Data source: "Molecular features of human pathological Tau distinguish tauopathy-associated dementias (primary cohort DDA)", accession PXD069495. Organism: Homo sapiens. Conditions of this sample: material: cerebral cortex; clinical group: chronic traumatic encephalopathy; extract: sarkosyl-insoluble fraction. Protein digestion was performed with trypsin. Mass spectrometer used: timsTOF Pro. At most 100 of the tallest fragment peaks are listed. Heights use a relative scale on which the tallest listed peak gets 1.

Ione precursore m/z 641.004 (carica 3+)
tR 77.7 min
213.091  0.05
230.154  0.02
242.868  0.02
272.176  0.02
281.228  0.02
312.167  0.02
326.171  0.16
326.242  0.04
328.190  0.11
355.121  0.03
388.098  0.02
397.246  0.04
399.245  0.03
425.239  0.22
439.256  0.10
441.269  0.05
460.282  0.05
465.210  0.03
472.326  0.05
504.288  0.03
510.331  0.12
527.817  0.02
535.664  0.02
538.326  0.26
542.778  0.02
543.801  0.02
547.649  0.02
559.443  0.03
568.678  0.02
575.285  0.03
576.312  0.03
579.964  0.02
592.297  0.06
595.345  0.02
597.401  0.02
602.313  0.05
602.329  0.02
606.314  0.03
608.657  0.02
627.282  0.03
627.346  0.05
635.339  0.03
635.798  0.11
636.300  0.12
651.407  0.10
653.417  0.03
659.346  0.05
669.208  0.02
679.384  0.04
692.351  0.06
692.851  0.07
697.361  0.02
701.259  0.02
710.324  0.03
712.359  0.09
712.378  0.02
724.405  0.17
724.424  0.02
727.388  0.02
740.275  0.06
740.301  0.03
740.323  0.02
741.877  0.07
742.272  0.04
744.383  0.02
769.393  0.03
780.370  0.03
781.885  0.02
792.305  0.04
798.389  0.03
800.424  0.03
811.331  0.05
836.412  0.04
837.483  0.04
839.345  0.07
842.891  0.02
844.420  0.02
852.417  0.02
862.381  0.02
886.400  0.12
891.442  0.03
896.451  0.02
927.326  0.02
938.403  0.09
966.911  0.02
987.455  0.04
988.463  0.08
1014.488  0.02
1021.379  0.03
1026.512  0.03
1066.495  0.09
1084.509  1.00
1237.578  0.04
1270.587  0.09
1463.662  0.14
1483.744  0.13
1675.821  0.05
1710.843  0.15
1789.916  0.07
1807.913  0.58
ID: IPDIVLWPTC(pam)HDDVVK [very high, 99%]
Elemental formula: C88H137N21O25S; Explained intensity: 61%; Backbone bonds with an ion: 12 of 15; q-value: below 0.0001; Organism: Homo sapiens; Measured neutral mass: 1919.990 Da
Fragment ions:
y4 460.282
y6 +HD 712.359
y7 +C(pam) 886.400
y8 +T 987.455
y9 +P 1084.509
y10 +W 1270.587
y10²⁺ 635.798
y11²⁺ +L 692.351
y12²⁺ +V 741.877
y14 +DI 1710.843
y15 +P 1807.913
b3 +IPD 326.171
b4 +I 439.256
b5 +V 538.326
b6 +L 651.407
b7 +W 837.483
b14 1675.821
y9-H2O 1066.495
y10-NH3²⁺ 627.282
y15-H2O 1789.916
a5 510.331
internal IVL 326.242
internal PDIV 425.239
internal DIVL 441.269
internal PDIVLW 724.405
y10²⁺+i 636.300
y11²⁺+i 692.851